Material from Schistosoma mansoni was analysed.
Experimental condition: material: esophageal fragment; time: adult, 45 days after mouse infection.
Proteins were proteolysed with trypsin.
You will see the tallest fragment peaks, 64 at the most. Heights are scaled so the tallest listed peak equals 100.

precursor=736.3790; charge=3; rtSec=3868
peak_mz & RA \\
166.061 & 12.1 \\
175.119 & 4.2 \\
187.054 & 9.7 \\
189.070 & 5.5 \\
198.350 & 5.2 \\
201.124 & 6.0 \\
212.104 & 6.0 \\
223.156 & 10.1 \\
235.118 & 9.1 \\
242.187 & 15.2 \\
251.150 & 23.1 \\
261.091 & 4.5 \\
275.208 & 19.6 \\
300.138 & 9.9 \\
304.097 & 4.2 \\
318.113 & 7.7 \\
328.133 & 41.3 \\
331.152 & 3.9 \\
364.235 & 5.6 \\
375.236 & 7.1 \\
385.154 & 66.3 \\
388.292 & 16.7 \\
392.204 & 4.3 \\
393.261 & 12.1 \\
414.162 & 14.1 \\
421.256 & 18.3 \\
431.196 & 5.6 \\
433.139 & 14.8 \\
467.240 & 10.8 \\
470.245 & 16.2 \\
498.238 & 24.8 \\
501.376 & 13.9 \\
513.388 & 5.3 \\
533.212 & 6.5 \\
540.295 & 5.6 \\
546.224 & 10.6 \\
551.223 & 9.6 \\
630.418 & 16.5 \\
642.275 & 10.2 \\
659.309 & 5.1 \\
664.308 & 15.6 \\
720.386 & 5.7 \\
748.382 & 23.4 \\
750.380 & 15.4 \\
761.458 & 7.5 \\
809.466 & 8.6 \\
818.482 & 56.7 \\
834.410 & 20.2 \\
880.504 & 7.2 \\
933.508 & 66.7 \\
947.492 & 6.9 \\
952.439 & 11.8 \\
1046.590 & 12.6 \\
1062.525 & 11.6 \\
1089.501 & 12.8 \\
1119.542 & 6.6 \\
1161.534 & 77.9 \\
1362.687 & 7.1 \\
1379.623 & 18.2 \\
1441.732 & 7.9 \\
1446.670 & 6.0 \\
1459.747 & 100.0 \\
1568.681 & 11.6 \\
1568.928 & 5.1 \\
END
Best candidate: C(pyrocam)ALGIIHPNSDIDGMEILKK
Confidence: 70%
Runners-up: none found
Fragment ions: a2 = 187.05; internal-GM = 189.07; internal-PN = 212.10; internal-IH-CO = 223.16; internal-HP = 235.12; internal-LK = 242.19; internal-IH = 251.15; internal-ME = 261.09; y2 = 275.21; a3 = 300.14; internal-DGM = 304.10; internal-GME = 318.11; b3 = 328.13; internal-IIH = 364.24; b4 = 385.15; y3 = 388.29; internal-PNSD = 414.16; internal-GIIH = 421.26; internal-GMEI = 431.20; internal-DGME = 433.14; a5 = 470.25; b5 = 498.24; y4 = 501.38; y5 = 630.42; internal-PNSDID = 642.28; a7 = 720.39; b7 = 748.38; y6 = 761.46; y7 = 818.48; y8 = 933.51; y9 = 1046.59; b11 = 1161.53; y12 = 1362.69; y13-H2O = 1441.73; b14 = 1446.67; y13 = 1459.75